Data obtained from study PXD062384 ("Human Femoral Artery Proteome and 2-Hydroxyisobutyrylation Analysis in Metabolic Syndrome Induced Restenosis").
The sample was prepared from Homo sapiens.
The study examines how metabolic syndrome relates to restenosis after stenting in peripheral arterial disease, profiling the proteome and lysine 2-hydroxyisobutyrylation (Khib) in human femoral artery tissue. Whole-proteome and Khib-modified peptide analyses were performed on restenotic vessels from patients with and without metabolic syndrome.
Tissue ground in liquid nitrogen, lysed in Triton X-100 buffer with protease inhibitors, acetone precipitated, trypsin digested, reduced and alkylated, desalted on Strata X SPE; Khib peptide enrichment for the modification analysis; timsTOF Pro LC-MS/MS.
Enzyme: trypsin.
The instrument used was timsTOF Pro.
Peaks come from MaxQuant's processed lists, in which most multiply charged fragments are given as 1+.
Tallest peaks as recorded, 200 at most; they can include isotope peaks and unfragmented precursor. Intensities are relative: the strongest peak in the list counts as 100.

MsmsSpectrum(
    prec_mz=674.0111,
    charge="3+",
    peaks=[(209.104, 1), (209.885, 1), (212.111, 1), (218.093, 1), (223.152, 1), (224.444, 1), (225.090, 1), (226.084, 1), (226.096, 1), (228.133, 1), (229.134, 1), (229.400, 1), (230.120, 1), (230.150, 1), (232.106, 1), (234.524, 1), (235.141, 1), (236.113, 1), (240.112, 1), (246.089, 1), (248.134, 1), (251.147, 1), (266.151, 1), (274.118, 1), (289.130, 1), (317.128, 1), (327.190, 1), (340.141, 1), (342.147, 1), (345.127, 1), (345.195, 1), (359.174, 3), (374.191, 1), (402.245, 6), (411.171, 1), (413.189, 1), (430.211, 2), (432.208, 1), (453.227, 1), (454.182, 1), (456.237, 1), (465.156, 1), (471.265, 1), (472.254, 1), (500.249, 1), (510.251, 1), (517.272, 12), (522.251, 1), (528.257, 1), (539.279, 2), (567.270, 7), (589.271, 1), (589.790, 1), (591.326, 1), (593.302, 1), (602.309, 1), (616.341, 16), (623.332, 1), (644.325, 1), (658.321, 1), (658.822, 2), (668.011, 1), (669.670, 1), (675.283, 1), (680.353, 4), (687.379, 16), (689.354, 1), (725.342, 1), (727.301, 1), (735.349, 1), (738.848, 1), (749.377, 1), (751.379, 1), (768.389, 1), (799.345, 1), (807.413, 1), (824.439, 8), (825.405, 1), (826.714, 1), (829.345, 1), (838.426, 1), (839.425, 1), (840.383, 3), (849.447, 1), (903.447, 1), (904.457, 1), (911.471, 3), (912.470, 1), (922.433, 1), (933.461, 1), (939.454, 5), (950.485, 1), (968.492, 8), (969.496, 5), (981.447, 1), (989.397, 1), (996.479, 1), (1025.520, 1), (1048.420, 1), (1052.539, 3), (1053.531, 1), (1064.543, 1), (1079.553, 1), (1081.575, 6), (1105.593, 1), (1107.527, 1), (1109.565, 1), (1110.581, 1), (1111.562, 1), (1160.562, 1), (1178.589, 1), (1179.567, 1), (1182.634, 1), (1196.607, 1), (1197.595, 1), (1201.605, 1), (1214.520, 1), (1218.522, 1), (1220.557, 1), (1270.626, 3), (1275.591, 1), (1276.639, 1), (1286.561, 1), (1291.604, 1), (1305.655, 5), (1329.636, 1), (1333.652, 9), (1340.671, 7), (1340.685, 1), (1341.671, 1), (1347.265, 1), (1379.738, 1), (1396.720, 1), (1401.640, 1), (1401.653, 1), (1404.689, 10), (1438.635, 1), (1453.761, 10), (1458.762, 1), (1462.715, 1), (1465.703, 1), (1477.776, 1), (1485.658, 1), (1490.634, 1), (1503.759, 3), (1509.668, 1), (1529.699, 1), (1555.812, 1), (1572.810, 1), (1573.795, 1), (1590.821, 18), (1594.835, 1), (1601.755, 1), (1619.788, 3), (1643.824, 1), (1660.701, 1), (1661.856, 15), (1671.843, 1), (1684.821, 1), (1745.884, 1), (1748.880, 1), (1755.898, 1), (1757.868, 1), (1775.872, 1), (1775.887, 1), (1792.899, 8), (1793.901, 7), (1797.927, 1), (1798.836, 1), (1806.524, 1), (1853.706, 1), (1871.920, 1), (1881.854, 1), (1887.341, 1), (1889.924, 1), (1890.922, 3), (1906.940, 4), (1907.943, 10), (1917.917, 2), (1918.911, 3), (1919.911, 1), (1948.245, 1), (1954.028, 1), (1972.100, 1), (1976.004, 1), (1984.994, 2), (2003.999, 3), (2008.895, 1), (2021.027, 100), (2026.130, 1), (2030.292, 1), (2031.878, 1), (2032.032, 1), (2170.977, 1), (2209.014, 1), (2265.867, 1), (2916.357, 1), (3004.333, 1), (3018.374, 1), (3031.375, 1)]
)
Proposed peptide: INMAHLC[+57.0215]VIGSHAVN[+0.9840]GVAR (confidence 0.98)
PTMs: carbamidomethylation on C7 and deamidation on N15 | Calculated monoisotopic mass: 2019.0142 Da | Error: -1.4 ppm | Intensity explained: 55% | Cleavages seen: 15 of 18 | Source protein: Glycogen phosphorylase, brain form (PYGB, P11216) | Organism: Homo sapiens | Order not fixed by the main ion series: G16-R19
Fragment ions: 209.104: int(AH); 228.133: b2; 246.089: int(NM); 317.128: int(NMA); 340.141: int(MAH); 342.147: b3-NH3; 359.174: b3; 402.245: y4; 413.189: b4-NH3; 430.211: b4; 453.227: int(MAHL); 456.237: y9²⁺; 500.249: y5-NH3; 510.251: int(HLC[+57.0215]V); 517.272: y5; 539.279: a5; 567.270: b5; 589.790: b11-H2O²⁺; 616.341: y6; 658.321: b12-H2O²⁺; 658.822: b12-NH3²⁺; 668.011: prec-H2O³⁺; 680.353: b6; 687.379: y7; 807.413: y8-NH3; 824.439: y8; 840.383: b7; 911.471: y9; 912.470: y9 isotope; 922.433: b8-NH3; 939.454: b8; 950.485: y10-H2O; 968.492: y10; 969.496: y10 isotope; 1052.539: b9; 1064.543: y11-NH3; 1081.575: y11; 1109.565: b10; 1178.589: b11-H2O; 1179.567: b11-NH3; 1305.655: a12; 1333.652: b12; 1340.671: y13; 1341.671: y13 isotope; 1404.689: b13; 1453.761: y14; 1503.759: b14; 1572.810: y15-H2O; 1590.821: y15; 1601.755: b15-NH3; 1661.856: y16; 1775.872: y17-NH3; 1792.899: y17; 1793.901: y17 isotope; 1889.924: y18-NH3; 1906.940: y18